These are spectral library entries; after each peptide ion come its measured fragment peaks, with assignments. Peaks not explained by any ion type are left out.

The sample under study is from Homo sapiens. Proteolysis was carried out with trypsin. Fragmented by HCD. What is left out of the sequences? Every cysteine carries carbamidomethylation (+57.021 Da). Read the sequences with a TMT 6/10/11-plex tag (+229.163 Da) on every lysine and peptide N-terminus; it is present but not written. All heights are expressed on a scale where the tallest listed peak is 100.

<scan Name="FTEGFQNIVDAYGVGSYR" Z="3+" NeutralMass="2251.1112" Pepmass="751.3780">
<mz>120.081 136.076 175.119 230.170 231.096 328.187 478.286 482.235 607.330 638.328 664.351 783.426 801.389 811.419 872.425 939.479 987.454 1053.521 1086.522</mz>
<intensity>100 61 43 28 10 6 7 7 14 19 55 11 16 30 26 18 25 26 24</intensity>
<assignment>"imm F" "imm Y" "y1" "whole tag" "int(TE)" "int(IVD)" "b2" "y4" "b3" "y6" "b4" "a5" "y7" "b5" "y8" "b6" "y9" "b7" "y10"</assignment>
</scan>
Confidence: 99%